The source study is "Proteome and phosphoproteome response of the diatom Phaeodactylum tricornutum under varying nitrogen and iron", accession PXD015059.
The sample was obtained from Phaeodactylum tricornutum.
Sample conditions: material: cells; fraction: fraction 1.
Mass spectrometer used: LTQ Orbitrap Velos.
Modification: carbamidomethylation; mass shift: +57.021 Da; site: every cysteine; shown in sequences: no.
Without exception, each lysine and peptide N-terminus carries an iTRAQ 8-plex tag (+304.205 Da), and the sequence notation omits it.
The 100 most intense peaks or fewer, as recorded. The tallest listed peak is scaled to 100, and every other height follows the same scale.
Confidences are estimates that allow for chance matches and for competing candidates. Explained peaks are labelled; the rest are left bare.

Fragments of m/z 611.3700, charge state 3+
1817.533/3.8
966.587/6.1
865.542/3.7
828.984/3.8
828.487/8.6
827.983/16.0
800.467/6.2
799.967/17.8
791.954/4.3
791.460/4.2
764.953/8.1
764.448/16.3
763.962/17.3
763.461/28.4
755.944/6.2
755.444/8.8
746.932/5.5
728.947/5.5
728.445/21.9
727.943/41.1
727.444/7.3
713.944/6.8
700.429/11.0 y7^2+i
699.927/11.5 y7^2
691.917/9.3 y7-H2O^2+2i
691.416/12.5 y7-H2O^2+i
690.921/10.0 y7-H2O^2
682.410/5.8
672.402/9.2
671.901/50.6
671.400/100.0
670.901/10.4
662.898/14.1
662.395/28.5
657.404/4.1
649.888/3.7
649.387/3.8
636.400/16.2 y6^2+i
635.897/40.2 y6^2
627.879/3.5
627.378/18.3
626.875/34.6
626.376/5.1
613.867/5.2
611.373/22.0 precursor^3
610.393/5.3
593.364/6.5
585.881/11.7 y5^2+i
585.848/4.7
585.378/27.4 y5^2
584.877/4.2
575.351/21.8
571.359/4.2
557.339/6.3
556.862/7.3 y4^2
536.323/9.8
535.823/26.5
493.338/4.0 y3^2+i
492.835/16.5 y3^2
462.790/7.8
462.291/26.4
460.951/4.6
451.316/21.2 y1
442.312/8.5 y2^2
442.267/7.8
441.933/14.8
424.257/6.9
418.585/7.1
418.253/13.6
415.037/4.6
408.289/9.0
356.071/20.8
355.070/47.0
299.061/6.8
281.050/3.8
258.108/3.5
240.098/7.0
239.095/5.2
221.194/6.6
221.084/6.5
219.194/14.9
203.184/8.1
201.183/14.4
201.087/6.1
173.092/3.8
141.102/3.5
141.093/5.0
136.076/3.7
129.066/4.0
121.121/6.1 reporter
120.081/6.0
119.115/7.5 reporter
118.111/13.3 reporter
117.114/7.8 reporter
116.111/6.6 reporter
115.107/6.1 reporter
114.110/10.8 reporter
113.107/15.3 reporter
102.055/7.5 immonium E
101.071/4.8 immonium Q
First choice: EQTGQTKK
Reliability: 99%
Modifications: only the fixed ones
Formula: C58[13C]21H138N21[15N]3O24
Calculated mass: 1831.0931 Da
Precursor neutral mass: 1831.088 Da
Stretches of unproven order: none